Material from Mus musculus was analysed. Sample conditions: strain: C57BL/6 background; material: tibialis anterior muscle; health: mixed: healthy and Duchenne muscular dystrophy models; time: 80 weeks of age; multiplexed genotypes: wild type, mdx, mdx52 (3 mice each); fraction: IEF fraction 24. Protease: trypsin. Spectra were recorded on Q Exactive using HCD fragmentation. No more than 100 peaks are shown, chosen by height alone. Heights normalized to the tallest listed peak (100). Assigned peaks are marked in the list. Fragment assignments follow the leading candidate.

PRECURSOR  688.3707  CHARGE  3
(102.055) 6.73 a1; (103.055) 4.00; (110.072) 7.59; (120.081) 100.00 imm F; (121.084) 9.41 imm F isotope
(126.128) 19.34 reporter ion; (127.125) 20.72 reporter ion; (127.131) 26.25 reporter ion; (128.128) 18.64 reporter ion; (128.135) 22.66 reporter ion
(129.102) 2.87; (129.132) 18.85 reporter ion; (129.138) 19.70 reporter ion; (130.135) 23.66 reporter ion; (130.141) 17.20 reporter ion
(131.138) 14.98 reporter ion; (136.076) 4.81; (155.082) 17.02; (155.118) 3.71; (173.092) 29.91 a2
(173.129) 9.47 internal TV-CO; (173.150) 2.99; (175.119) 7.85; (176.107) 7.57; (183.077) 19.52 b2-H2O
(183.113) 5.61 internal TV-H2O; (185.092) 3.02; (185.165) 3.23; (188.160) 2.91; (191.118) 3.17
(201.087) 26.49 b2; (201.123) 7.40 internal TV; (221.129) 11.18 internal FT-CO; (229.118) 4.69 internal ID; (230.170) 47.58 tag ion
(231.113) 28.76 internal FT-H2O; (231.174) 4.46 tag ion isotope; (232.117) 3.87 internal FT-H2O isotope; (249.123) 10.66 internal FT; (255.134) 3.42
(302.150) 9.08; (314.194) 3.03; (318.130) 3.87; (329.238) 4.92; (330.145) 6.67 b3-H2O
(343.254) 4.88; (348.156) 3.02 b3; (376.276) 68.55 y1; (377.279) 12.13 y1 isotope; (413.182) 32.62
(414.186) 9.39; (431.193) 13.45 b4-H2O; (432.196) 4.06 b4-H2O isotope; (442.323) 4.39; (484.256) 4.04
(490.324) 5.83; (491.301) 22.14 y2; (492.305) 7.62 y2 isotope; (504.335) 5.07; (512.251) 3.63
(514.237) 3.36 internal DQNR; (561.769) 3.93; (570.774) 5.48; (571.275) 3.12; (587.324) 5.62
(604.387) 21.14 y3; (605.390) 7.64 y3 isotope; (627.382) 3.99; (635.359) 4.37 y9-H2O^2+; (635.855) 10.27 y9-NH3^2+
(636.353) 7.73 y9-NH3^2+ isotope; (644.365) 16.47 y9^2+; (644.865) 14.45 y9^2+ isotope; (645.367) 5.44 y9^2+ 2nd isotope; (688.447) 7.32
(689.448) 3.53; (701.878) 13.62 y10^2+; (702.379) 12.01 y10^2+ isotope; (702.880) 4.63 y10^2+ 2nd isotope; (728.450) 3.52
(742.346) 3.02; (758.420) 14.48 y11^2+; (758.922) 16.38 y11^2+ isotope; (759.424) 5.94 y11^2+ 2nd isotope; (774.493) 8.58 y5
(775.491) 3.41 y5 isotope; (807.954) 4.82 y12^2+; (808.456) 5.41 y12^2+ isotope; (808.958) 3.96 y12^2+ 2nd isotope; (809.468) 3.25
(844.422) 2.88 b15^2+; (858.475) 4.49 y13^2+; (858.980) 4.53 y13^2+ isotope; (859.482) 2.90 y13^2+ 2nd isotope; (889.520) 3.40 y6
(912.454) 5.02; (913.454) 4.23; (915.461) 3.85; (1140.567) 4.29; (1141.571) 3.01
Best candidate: EAFTVIDQNRDGIIDK[TMT6plex] (99%)
Modifications: a TMT 6/10/11-plex tag on K16
Error: +0.2 ppm
Matched intensity: 79%
Bond coverage: 11 of 15
Neutral mass: 2062.090 Da
Residues the ladder does not order: E1-A2, Q8-R10, G12-I13